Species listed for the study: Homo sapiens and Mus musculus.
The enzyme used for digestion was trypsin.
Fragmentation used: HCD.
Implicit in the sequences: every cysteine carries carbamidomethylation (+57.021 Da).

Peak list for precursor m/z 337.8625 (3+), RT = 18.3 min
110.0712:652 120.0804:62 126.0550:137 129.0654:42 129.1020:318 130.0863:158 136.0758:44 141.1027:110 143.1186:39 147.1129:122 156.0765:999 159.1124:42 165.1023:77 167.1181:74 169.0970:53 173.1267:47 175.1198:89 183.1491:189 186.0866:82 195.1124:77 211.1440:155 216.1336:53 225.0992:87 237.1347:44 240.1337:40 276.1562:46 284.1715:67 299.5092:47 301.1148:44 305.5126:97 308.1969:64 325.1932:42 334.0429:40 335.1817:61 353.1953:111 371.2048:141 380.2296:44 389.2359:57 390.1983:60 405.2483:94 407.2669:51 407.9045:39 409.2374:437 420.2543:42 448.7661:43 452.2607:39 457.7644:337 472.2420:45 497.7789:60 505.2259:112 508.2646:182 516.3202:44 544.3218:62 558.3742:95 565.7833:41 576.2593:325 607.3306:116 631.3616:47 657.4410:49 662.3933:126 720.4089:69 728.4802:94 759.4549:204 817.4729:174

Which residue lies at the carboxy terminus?
H (histidine).

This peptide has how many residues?
The peptide is 9 residues long.

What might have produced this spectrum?
1) PPPLVHSKH (very strong)

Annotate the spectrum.
- y1, 156.08
- Imm-H, 110.07
- y7²⁺, 409.24
- y8²⁺, 457.76
- internal PL-CO, 183.15
- y4, 508.26
- y7, 817.47
- internal PL, 211.14
- y3, 371.20
- internal PLVHSK, 662.39
- y5, 607.33
- y3-H2O, 353.20
- y8³⁺, 305.51
- b4, 405.25
- internal HS, 225.10
- b2, 195.11
- a2, 167.12
- y6, 720.41
- y2, 284.17
- internal PPL, 308.20
- internal PPLVH, 544.32
- internal SK, 216.13
- internal PPLV, 407.27
- internal VH, 237.13
- internal VHSK, 452.26